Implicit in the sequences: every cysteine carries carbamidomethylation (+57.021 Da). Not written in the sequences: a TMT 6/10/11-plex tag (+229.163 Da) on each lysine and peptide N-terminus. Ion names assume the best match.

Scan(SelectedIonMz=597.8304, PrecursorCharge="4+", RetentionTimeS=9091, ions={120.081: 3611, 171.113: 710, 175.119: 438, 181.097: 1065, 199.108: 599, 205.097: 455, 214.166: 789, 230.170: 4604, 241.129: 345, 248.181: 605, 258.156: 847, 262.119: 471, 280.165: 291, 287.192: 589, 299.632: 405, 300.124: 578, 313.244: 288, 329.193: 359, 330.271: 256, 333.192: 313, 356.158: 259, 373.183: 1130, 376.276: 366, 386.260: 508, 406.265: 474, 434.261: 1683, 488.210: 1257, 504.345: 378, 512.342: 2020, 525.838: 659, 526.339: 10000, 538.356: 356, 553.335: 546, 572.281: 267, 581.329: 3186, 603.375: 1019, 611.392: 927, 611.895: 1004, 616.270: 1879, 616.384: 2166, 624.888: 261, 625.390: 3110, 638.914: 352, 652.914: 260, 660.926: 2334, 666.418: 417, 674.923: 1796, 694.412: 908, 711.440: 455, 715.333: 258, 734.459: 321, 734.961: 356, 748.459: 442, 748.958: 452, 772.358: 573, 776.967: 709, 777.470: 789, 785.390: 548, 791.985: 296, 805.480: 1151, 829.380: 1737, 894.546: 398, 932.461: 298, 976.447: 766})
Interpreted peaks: {"120.081": "immonium F", "171.113": "internal PT-CO", "175.119": "y1", "181.097": "internal PT-H2O", "199.108": "internal PT", "205.097": "internal FG", "230.170": "whole tag", "258.156": "y2-CH4SO", "262.119": "internal FGG", "287.192": "b1", "373.183": "y3-CH4SO", "406.265": "a2", "434.261": "b2", "488.210": "y4-CH4SO", "526.339": "b5++", "553.335": "a3", "581.329": "b3", "616.270": "y5-CH4SO", "616.384": "b7-H2O++", "625.390": "b7++", "666.418": "a4", "674.923": "b8++", "694.412": "b4", "715.333": "y6-CH4SO", "748.459": "b9++", "748.958": "b9++ iso1", "772.358": "y7-CH4SO", "776.967": "b10++", "777.470": "b10++ iso1", "805.480": "b11++", "829.380": "y8-CH4SO", "976.447": "y9-CH4SO"}
Candidates:
#1 GFFIKPTVFGGVQDDM(+15.99)R (prob. 90%)
Precursor mass error: +8.8 ppm
Matched intensity: 73%
Bond coverage: 11 of 16
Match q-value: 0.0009
Source protein: Aldehyde dehydrogenase X, mitochondrial (ALDH1B1, P30837)
Protein positions: 395-411
Order taken from the database: P6-T7, V12-M16

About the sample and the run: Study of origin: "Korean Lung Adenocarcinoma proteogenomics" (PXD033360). Sample organism: Homo sapiens. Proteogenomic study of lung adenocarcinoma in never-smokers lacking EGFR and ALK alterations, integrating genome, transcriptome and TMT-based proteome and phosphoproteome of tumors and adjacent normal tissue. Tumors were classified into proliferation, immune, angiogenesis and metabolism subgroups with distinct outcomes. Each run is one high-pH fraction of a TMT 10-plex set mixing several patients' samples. Experimental condition: material: lung tissue; clinical group: never-smoker lung adenocarcinoma without EGFR or ALK alteration; extract: tryptic peptides, high-pH reversed-phase fraction, global proteome; fraction: 8. The enzyme used for digestion was trypsin. Setup: Q Exactive, HCD.